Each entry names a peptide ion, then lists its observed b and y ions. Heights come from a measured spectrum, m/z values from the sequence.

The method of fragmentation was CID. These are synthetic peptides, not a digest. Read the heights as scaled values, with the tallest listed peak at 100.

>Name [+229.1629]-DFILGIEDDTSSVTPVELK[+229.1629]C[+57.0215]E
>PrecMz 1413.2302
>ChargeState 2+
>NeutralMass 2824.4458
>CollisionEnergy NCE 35
mz: 492.266, int: 20 = b2;
mz: 605.350, int: 34 = b3;
mz: 665.349, int: 14 = y3;
mz: 718.434, int: 34 = b4;
mz: 775.455, int: 38 = b5;
mz: 778.433, int: 20 = y4;
mz: 888.539, int: 33 = b6;
mz: 907.476, int: 18 = y5;
mz: 1006.544, int: 3 = y6;
mz: 1017.582, int: 22 = b7;
mz: 1103.597, int: 100 = y7;
mz: 1132.609, int: 49 = b8;
mz: 1204.645, int: 66 = y8;
mz: 1241.135, int: 5 = y20++;
mz: 1247.636, int: 56 = b9;
mz: 1259.688, int: 23 = b19++;
mz: 1303.713, int: 16 = y9;
mz: 1339.704, int: 8 = b20++;
mz: 1348.683, int: 15 = b10;
mz: 1390.745, int: 16 = y10;
mz: 1435.715, int: 7 = b11;
mz: 1477.777, int: 17 = y11;
mz: 1522.747, int: 7 = b12;
mz: 1578.825, int: 47 = y12;
mz: 1621.816, int: 16 = b13;
mz: 1693.852, int: 37 = y13;
mz: 1722.864, int: 28 = b14;
mz: 1808.879, int: 16 = y14;
mz: 1918.985, int: 6 = b16;
mz: 1937.921, int: 23 = y15

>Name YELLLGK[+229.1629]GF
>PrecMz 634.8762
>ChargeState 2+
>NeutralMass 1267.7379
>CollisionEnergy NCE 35
mz: 293.113, int: 15 = b2;
mz: 375.739, int: 5 = y5++;
mz: 406.197, int: 31 = b3;
mz: 432.281, int: 7 = y6++;
mz: 488.823, int: 30 = y7++;
mz: 519.281, int: 36 = b4;
mz: 523.826, int: 100 = b7++;
mz: 552.337, int: 99 = b8++;
mz: 553.345, int: 80 = y8++;
mz: 580.366, int: 20 = y3;
mz: 689.387, int: 12 = b6;
mz: 750.471, int: 60 = y5;
mz: 863.555, int: 18 = y6;
mz: 976.639, int: 8 = y7;
mz: 1046.645, int: 2 = b7;
mz: 1103.666, int: 3 = b8

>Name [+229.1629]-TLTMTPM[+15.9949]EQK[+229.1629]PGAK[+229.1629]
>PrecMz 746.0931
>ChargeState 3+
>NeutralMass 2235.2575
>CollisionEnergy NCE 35
mz: 301.197, int: 2 = y4++;
mz: 331.218, int: 10 = b1;
mz: 376.276, int: 10 = y1;
mz: 444.302, int: 12 = b2;
mz: 447.313, int: 4 = y2;
mz: 479.826, int: 13 = y5++;
mz: 504.334, int: 4 = y3;
mz: 543.855, int: 31 = y6++;
mz: 545.350, int: 15 = b3;
mz: 601.387, int: 100 = y4;
mz: 608.377, int: 7 = y7++;
mz: 676.390, int: 13 = b4;
mz: 681.894, int: 3 = y8++;
mz: 730.421, int: 29 = y9++;
mz: 777.438, int: 30 = b5;
mz: 780.945, int: 10 = y10++;
mz: 818.446, int: 56 = b10++;
mz: 846.465, int: 9 = y11++;
mz: 866.973, int: 2 = b11++;
mz: 874.491, int: 2 = b6;
mz: 895.483, int: 2 = b12++;
mz: 896.989, int: 19 = y12++;
mz: 931.002, int: 3 = b13++;
mz: 953.531, int: 13 = y13++;
mz: 958.645, int: 7 = y5;
mz: 1021.526, int: 2 = b7;
mz: 1086.703, int: 8 = y6;
mz: 1150.569, int: 5 = b8;
mz: 1215.746, int: 3 = y7;
mz: 1278.627, int: 2 = b9;
mz: 1459.834, int: 1 = y9

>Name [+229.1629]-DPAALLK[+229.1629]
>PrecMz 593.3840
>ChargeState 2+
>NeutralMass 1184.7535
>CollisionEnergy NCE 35
mz: 345.197, int: 74 = b1;
mz: 376.276, int: 20 = y1;
mz: 421.289, int: 2 = y6++;
mz: 442.250, int: 2 = b2;
mz: 489.360, int: 18 = y2;
mz: 513.287, int: 6 = b3;
mz: 584.324, int: 17 = b4;
mz: 602.444, int: 9 = y3;
mz: 673.481, int: 9 = y4;
mz: 697.408, int: 13 = b5;
mz: 744.518, int: 3 = y5;
mz: 810.492, int: 11 = b6;
mz: 841.571, int: 100 = y6